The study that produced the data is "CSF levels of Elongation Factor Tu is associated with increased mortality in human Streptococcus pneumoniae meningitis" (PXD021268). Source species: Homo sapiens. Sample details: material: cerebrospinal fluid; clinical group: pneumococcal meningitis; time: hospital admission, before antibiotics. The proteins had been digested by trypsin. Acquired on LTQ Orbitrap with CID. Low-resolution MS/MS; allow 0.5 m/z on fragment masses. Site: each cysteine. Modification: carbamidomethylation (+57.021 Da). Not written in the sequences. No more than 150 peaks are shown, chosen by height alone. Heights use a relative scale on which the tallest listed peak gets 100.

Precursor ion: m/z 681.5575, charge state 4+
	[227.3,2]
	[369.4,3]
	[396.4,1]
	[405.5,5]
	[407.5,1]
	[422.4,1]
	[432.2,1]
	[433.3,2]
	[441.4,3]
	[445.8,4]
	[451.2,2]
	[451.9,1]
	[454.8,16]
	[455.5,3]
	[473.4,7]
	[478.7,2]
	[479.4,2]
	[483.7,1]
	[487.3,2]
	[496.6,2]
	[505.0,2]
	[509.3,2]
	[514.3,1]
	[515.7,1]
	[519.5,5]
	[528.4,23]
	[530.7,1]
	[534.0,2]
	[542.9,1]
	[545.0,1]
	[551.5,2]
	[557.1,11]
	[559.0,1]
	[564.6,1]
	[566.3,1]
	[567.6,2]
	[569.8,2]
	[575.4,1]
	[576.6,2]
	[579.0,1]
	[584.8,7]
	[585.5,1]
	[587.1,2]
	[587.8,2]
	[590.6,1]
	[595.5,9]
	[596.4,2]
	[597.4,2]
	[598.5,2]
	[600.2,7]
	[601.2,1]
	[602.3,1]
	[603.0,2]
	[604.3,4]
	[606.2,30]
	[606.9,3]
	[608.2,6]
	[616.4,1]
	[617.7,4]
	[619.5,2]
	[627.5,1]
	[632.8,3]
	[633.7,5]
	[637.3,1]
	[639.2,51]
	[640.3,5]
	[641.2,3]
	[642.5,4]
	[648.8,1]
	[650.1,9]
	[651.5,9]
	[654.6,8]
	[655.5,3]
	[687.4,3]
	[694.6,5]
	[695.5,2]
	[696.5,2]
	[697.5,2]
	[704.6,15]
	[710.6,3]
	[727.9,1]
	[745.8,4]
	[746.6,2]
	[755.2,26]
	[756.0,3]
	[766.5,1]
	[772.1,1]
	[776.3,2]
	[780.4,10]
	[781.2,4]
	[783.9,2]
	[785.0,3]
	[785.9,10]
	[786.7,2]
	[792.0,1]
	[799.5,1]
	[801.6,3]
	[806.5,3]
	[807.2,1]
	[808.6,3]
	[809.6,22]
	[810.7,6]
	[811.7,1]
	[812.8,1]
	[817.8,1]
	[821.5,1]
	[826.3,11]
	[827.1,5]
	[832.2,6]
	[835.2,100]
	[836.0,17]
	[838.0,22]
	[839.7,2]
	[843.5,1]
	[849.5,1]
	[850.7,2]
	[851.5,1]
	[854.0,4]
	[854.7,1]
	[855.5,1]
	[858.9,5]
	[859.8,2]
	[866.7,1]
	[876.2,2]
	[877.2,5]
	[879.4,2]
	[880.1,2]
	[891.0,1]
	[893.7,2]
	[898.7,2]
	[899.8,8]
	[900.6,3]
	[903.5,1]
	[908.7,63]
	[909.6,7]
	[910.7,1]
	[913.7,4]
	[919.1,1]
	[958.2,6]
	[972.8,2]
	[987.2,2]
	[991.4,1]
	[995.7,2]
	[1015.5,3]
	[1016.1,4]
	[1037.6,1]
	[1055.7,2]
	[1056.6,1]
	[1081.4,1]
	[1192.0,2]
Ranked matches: unknown
Measured neutral mass: 2722.201 Da